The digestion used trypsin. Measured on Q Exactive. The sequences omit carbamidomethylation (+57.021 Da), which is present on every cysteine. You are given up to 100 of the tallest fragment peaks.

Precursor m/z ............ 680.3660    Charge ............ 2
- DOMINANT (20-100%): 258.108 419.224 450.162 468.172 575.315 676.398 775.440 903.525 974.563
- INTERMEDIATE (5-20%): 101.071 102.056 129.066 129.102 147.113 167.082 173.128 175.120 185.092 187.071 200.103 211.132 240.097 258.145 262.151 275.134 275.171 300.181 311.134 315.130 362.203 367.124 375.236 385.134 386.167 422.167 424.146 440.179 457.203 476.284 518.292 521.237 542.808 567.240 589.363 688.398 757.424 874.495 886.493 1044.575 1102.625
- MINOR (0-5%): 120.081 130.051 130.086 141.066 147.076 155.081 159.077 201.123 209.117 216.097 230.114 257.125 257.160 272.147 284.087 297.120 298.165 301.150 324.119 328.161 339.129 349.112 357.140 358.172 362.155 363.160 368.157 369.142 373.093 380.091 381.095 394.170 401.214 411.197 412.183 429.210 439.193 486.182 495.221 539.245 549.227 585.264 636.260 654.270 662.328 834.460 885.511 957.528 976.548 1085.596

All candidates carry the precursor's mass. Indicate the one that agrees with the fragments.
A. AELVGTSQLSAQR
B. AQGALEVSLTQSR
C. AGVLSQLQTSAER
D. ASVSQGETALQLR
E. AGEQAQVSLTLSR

Answer: E, AGEQAQVSLTLSR. Count of matched b and y ions: 1 for A, 5 for B, 2 for C, 3 for D and 14 for E.

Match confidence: very strong, 99%
Explained peaks: 175.12 y1, 262.15 y2, 375.24 y3, 476.28 y4, 589.36 y5, 676.40 y6, 903.53 y8, 974.56 y9, 1102.63 y10, 129.07 b2, 258.11 b3, 386.17 b4, 457.20 b5, 585.26 b6, 885.51 y8-H2O, 886.49 y8-NH3, 957.53 y9-NH3, 1085.60 y10-NH3, 542.81 y10-H2O++, 240.10 b3-H2O, 368.16 b4-H2O, 369.14 b4-NH3, 439.19 b5-H2O, 440.18 b5-NH3, 101.07 a2, 230.11 a3, 358.17 a4, 429.21 a5, 297.12 int(GEQ-H2O), 315.13 int(GEQ), 328.16 int(QAQ), 102.06 immonium E